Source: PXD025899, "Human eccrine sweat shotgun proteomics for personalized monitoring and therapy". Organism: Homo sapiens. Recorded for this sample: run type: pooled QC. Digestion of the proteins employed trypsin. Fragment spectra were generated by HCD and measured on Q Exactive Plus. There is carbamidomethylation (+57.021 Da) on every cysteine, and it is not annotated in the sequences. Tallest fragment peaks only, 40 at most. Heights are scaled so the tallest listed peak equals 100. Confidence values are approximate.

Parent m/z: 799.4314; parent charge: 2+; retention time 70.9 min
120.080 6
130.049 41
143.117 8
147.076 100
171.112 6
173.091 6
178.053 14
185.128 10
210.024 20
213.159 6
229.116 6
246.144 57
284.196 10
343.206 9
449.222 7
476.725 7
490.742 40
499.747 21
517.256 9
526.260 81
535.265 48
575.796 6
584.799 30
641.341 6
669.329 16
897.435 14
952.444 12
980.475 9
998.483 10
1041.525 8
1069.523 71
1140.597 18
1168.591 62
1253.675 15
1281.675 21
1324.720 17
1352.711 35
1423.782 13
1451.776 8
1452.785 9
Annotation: 130.049 y1-NH3 | 143.117 int(AV-CO) | 147.076 y1 | 171.112 int(AV) | 173.091 int(TA) | 185.128 int(LA) | 213.159 int(VL) | 229.116 y2-NH3 | 246.144 y2 | 284.196 int(AVL) | 343.206 b3 | 449.222 b8++ | 490.742 b9-H2O++ | 499.747 b9++ | 526.260 b10-H2O++ | 535.265 b10++ | 575.796 b11-H2O++ | 584.799 b11++ | 641.341 b12++ | 669.329 b6 | 897.435 b8 | 980.475 b9-H2O | 998.483 b9 | 1041.525 a10 | 1069.523 b10 | 1140.597 a11 | 1168.591 b11 | 1253.675 a12 | 1281.675 b12 | 1324.720 a13 | 1352.711 b13 | 1423.782 a14 | 1451.776 b14 | 1452.785 b14 M+1
Candidates, best first:
- SVRPNDEVTAVLAVQ	very strong
Calculated mass: 1596.8471 Da
Mass error: +0.7 ppm
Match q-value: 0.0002
Source protein: Prolactin-inducible protein (PIP, P12273)
Location: 45-59
Protein's organism: Homo sapiens
Observed mass: 1596.848 Da
Termini: one end was not made by the enzyme